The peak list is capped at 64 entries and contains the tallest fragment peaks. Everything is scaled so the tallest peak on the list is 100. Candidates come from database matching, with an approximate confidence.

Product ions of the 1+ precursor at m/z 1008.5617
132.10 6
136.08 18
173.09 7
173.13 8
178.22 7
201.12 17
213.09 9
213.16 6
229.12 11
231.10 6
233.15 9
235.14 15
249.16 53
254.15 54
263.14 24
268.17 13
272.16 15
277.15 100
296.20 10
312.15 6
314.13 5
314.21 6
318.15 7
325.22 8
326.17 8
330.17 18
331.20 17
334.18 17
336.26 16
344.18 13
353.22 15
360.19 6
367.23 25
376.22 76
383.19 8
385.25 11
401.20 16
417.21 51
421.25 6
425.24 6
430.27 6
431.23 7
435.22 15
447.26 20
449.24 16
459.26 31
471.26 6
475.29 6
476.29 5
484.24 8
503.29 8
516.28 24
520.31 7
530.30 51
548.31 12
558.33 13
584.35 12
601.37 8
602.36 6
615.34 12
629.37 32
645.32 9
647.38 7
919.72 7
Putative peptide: IYVATVETL [80%]; else VYLASLETL [15%]
More than one sequence is compatible with the scan.
Fragment annotation, taking the likeliest candidate: 132.10 (y1+); 233.15 (y2+); 277.15 (b2+); 376.22 (b3+); 447.26 (b4+); 548.31 (b5+); 647.38 (b6+); 344.18 (y3-H2O+); 615.34 (y6-H2O+); 530.30 (b5-H2O+); 629.37 (b6-H2O+); 249.16 (a2+); 520.31 (a5+); 254.15 (int(VAT-H2O)); 272.16 (int(VAT)); 312.15 (int(TVE-H2O)); 330.17 (int(TVE)); 334.18 (int(YVA)); 401.20 (int(ATVE)); 435.22 (int(YVAT)); 136.08 (immonium Y)

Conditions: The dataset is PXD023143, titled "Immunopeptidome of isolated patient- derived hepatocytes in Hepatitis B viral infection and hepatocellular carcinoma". organism=Homo sapiens. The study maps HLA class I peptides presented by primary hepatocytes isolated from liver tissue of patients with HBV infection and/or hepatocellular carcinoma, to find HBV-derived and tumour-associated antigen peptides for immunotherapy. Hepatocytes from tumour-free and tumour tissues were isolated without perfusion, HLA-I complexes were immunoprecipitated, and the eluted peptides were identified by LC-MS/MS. Recorded for this sample: extract: HLA-I bound peptides (immunoprecipitation). Digestion: none; peptides measured without protease treatment. MS2 spectra: HCD, acquired on Orbitrap Fusion Lumos.